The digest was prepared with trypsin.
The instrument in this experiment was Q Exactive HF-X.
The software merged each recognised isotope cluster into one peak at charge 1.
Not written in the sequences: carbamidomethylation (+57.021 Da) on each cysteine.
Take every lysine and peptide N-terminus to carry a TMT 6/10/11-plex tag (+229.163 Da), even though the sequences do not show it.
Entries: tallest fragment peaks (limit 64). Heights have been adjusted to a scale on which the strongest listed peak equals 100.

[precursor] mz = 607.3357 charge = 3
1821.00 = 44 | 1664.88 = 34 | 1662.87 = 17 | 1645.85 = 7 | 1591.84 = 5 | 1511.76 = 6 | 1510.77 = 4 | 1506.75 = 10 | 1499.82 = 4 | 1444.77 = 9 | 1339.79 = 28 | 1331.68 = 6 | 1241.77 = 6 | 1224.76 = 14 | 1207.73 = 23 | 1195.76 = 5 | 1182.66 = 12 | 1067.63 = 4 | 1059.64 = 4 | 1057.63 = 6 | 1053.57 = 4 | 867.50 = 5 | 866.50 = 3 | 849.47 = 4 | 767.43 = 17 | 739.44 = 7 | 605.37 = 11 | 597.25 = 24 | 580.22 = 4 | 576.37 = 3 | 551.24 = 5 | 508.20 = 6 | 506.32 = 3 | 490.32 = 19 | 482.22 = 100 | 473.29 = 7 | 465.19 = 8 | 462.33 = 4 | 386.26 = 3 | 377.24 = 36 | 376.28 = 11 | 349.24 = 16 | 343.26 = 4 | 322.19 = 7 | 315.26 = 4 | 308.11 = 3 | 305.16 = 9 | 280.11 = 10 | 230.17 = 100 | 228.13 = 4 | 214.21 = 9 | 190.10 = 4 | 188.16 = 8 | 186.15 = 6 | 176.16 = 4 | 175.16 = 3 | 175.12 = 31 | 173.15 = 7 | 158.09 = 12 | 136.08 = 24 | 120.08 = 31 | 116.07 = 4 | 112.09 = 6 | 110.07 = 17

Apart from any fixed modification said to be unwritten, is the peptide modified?
Yes. Mods: deamidation on N7.

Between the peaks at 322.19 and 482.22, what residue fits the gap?
The gap is 160.03, which matches cysteine (C) with carbamidomethylation, residue mass 160.03.

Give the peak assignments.
immonium R-NH3 at 112.09, immonium F at 120.08, immonium Y at 136.08, y1-NH3+ at 158.09, y1+ at 175.12, internal IN at 228.13, whole tag at 230.17, internal CF-CO at 280.11, y2-NH3+ at 305.16, internal CF at 308.11, y2+ at 322.19, a1+ at 349.24, b1+ at 377.24, a2+ at 462.33, y3-NH3+ at 465.19, internal KN(+0.98) at 473.29, y3+ at 482.22, b2+ at 490.32, a3+ at 576.37, y4-NH3+ at 580.22, y4+ at 597.25, a4+ at 739.44, b4+ at 767.43, b5-NH3+ at 849.47, b5+ at 866.50, y6+ at 1053.57

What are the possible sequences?
* FINYVKN(+0.98)CFR (high)

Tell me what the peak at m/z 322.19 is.
It is y2+ at m/z 322.19: the last 2 residues (FR), charge 1+.

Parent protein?
Nucleophosmin (NPM1, P06748), residues 268 to 277.

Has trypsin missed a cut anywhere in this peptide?
1 found, after K6.

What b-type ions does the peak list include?
b1, b2, b4 and b5.